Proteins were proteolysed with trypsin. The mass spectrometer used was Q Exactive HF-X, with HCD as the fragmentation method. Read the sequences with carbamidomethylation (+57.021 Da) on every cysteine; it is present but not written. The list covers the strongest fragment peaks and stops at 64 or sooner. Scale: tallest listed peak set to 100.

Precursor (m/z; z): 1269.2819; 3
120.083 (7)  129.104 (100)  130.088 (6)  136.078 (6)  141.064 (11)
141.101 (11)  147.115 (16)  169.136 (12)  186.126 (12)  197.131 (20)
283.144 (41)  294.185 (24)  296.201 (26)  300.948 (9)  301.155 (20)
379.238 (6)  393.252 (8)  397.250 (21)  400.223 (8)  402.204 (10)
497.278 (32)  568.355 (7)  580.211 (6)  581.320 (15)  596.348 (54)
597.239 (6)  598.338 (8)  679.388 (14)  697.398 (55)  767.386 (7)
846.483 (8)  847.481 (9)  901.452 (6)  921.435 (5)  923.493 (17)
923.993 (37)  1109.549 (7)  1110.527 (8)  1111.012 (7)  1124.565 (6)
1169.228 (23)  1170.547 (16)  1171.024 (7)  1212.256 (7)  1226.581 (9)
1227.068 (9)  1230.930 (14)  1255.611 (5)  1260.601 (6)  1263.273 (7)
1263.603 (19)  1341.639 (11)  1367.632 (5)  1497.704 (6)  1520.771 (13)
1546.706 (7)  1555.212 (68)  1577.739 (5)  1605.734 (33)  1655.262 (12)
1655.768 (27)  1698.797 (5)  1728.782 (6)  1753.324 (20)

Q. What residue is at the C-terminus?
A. K (lysine).

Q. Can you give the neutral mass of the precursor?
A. Applying (m/z − 1.00728) × 3 yields 3804.824 Da.

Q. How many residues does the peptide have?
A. Its length is 34 residues.

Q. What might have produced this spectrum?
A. DGKPVVTPSQDMVLGNYYLTMEEEGREGEGMVFK - 99%

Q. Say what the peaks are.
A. 147.115 y1, 294.185 y2, 393.252 y3, 197.131 y3 2+, 581.320 y5, 767.386 y7, 1109.549 y10, 1367.632 y12, 1728.782 y15, 921.435 y16 2+, 1226.581 y21 2+, 1341.639 y23 2+, 1555.212 y27 2+, 1605.734 y28 2+, 1655.262 y29 2+, 1753.324 y31 2+, 1169.228 y31 3+, 1230.930 y33 3+, 301.155 b3, 497.278 b5, 596.348 b6, 697.398 b7, 1124.565 b11, 1255.611 b12, 901.452 b17 2+, 129.104 y1-H2O, 130.088 y1-NH3, 1497.704 y26-H2O 2+, 1546.706 y27-NH3 2+, 283.144 b3-H2O, 679.388 b7-H2O, 1698.797 b31-NH3 2+, 568.355 a6, 1263.273 parent-H2O 3+, 1263.603 parent-NH3 3+, 186.126 int GK, 296.201 int PVV, 397.250 int PVVT, 120.083 F immonium, 136.078 Y immonium, 1655.768 y29 2+ 13C